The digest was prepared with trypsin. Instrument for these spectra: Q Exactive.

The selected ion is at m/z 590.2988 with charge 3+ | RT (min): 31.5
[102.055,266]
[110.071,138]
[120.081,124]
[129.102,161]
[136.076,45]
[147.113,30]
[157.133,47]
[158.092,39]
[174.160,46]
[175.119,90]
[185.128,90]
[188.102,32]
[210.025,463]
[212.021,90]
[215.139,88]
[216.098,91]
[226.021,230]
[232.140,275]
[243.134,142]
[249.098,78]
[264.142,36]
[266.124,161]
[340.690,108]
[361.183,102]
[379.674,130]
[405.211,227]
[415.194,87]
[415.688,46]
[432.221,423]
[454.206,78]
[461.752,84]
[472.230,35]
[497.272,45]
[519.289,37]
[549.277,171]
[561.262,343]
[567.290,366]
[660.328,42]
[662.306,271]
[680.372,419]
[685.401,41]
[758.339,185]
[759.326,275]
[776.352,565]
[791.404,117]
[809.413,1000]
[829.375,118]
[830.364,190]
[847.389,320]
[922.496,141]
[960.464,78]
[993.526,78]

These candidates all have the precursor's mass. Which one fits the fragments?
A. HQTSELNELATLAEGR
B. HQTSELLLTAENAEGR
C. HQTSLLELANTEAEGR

Candidate C. b and y ions matched: 6 for A, 12 for B and 19 for C.

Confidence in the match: 0.99
Identified fragments: b7 (809.41), y7 (776.35), y4 (432.22), b6 (680.37), b5 (567.29), y5 (561.26), y8 (847.39), y2 (232.14), y7-NH3 (759.33), y6 (662.31), imm E (102.06), b7++ (405.21), y8-NH3 (830.36), y7-H2O (758.34), b5-H2O (549.28), b2 (266.12), internal-LE (243.13), b8 (922.50), imm H (110.07), y7-H2O++ (379.67), y8-H2O (829.38), b7-H2O (791.40), b6++ (340.69), y3 (361.18), internal-NT (216.10), y1 (175.12), internal-LA (185.13), internal-LE-CO (215.14), y4-NH3 (415.19), b8++ (461.75), b2-NH3 (249.10), b9 (993.53), b4 (454.21), internal-LA-CO (157.13), y8-NH3++ (415.69), b9++ (497.27), b12-H2O++ (660.33), y1-NH3 (158.09), y9-NH3++ (472.23), internal-NT-CO (188.10)